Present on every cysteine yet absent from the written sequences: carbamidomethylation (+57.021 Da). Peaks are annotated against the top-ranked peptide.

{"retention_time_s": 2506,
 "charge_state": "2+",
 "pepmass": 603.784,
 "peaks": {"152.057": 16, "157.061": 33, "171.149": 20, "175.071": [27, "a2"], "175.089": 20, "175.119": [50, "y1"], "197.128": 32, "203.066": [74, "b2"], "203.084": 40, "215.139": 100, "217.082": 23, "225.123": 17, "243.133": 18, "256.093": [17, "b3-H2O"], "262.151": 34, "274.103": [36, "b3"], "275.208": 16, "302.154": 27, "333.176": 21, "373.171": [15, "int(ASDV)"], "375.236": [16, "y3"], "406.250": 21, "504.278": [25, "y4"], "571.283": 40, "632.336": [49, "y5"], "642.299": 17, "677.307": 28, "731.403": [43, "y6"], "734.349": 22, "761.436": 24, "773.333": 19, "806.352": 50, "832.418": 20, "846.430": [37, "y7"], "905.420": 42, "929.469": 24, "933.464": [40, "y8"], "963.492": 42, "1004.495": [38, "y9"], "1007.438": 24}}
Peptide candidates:
1. SDASDVQETVR (secure)
PTMs: none
Chemical formula: C47H79N15O22
Calculated mass: 1205.5524 Da
Source protein: Sulfopropanediol 3-dehydrogenase (hpsN, Q5LVV1)
Protein positions: 15-25
Species: Ruegeria pomeroyi
Neutral mass: 1205.553 Da
Residues whose order the peaks leave open: S1-D2, T9-V10

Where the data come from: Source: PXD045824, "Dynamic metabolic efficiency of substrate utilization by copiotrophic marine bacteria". The study's record names Alteromonas macleodii and Ruegeria pomeroyi DSS-3. Digest: trypsin. Mass spectrometer: Orbitrap Fusion.